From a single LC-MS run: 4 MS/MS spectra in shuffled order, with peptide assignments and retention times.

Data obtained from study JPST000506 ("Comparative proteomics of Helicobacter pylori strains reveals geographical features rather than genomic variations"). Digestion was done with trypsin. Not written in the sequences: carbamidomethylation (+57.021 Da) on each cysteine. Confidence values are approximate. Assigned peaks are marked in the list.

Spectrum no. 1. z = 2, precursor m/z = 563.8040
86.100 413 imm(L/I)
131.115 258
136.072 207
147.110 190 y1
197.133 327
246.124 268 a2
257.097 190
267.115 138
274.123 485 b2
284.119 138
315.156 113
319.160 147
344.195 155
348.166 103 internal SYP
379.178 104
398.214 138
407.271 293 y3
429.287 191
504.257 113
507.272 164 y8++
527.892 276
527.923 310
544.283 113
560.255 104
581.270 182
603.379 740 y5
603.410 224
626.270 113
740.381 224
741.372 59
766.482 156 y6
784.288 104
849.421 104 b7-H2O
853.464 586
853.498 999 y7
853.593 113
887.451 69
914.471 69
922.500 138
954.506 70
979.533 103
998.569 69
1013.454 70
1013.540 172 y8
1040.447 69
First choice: LCSYPVFIK
Confidence: confident
Competing matches: none
Elution time: 47.0 minutes

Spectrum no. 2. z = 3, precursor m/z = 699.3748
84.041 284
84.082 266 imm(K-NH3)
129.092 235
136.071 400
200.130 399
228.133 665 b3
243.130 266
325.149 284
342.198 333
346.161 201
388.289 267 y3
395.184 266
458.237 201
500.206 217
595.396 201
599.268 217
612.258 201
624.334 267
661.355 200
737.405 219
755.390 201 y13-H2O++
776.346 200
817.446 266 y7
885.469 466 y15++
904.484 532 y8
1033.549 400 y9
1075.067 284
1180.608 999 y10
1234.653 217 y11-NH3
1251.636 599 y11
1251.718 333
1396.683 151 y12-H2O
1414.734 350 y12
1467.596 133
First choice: GAVVELLYAFESGNEEIKK
Confidence: confident
Competing matches: none
Elution time: 66.7 minutes

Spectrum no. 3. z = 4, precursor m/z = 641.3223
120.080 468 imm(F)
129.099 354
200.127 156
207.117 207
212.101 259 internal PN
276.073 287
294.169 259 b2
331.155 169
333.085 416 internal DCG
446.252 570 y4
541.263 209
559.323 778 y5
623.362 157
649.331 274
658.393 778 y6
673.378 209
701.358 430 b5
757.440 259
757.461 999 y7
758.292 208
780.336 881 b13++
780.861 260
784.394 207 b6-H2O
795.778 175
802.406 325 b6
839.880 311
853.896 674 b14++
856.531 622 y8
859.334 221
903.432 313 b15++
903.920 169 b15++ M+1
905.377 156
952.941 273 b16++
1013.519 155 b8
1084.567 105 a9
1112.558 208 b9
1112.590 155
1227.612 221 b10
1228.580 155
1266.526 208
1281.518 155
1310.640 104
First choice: HRPFYTPNVDCGDFVVVINANK
Confidence: confident
Competing matches: none
Elution time: 52.5 minutes

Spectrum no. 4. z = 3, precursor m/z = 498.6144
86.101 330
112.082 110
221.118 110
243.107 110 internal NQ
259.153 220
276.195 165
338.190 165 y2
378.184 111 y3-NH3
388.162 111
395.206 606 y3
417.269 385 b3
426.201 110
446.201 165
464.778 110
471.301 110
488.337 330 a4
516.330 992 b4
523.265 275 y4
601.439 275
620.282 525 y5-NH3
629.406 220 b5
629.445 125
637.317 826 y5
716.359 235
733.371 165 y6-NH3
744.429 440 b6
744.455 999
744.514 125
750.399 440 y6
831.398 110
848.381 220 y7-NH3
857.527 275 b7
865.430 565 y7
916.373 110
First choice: RFLVLDLNQGYR
Confidence: confident
Competing matches: none
Elution time: 52.9 minutes